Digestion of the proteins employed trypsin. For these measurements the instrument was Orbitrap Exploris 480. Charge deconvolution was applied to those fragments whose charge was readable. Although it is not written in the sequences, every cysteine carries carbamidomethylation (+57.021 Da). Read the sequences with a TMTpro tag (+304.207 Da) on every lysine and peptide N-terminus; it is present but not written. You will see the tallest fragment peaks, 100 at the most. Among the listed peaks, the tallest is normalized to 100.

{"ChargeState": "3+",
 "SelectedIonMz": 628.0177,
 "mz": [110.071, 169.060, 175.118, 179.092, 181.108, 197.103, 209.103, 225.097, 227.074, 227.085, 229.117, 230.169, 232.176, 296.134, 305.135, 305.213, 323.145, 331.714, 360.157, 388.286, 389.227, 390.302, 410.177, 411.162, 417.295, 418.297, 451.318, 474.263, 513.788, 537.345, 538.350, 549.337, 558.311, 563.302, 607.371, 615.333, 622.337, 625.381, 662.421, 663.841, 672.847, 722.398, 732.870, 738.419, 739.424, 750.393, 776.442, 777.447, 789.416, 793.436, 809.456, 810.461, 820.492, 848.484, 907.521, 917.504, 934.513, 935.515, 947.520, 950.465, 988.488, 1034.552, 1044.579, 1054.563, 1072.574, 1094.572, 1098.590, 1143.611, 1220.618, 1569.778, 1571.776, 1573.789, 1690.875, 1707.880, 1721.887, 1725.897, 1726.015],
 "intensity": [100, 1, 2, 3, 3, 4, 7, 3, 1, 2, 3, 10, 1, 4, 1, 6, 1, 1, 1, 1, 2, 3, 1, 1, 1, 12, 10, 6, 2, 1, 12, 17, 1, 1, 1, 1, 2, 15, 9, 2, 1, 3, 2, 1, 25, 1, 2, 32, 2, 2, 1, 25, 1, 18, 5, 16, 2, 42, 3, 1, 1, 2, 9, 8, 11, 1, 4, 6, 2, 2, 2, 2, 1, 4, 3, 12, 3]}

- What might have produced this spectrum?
  LMIDASHANSSK - high

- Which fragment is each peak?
  110.07	imm. H
181.11	HA-CO internal
197.10	SH-CO internal
209.10	HA internal
225.10	SH internal
229.12	ID internal
296.13	ASH internal
305.21	tag ion
323.15	HAN internal
360.16	MID internal
390.30	a1+
410.18	SHAN internal
411.16	DASH internal
418.30	b1+
451.32	y1+
474.26	y6++
538.35	y2+
549.34	b2+
563.30	b8-H2O++
607.37	y3-H2O+
622.34	precursor-NH3+++
625.38	y3+
662.42	b3+
663.84	b10-H2O++
672.85	b10++
722.40	y4-NH3+
732.87	y11++
739.42	y4+
777.45	b4+
793.44	y5-NH3+
810.46	y5+
820.49	a5+
848.48	b5+
907.52	a6+
917.50	b6-H2O+
935.52	b6+
947.52	y6+
1034.55	y7+
1044.58	a7+
1054.56	b7-H2O+
1072.57	b7+
1143.61	b8+
1220.62	y9+

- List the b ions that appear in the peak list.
  b1, b2, b3, b4, b5, b6, b7, b8 and b10.

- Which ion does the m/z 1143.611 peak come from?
  For m/z 1143.611, the assignment is b8+: the first 8 residues (LMIDASHA), charge 1+.

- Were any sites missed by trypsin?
  No.